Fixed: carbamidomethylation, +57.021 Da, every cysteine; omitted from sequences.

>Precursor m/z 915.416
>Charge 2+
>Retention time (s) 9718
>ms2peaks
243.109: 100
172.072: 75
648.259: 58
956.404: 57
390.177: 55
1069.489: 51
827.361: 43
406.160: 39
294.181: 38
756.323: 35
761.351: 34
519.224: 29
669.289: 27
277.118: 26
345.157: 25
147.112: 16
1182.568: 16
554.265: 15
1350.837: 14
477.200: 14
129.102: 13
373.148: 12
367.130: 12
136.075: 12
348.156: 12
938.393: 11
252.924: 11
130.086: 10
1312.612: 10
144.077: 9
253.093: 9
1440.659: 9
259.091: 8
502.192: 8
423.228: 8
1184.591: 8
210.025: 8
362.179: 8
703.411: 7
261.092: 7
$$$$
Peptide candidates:
1. [Carbamyl]-QAFEELLEASDMEFK (confidence 90%)
Modifications: carbamylation on the N-terminus | Formula: C80H120N18O29S | Share of listed intensity explained: 88% | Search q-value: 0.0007 | Protein: Peptidase M14 domain-containing protein (NEMVEDRAFT_v1g199717, A7RNH8) | Species: Nematostella vectensis | Measured neutral mass: 1828.817 Da
Annotation: [(147.112, "y1"), (294.181, "y2"), (423.228, "y3"), (554.265, "y4"), (669.289, "y5"), (756.323, "y6"), (827.361, "y7"), (956.404, "y8"), (1069.489, "y9"), (1182.568, "y10"), (1440.659, "y12"), (172.072, "b1"), (243.109, "b2"), (390.177, "b3"), (519.224, "b4"), (648.259, "b5"), (761.351, "b6"), (129.102, "y1-H2O"), (130.086, "y1-NH3"), (938.393, "y8-H2O"), (373.148, "b3-NH3"), (502.192, "b4-NH3"), (144.077, "a1"), (362.179, "a3"), (259.091, "internal EE"), (261.092, "internal ME"), (277.118, "internal FE"), (348.156, "internal AFE"), (406.160, "internal FEE"), (477.200, "internal AFEE")]

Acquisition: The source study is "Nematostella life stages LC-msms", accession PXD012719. The sample derives from Nematostella vectensis. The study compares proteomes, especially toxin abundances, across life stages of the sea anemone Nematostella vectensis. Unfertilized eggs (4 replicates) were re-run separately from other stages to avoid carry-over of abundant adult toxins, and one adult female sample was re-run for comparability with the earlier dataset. Digestion protease: trypsin. Instrument: Q Exactive (fragmentation by HCD).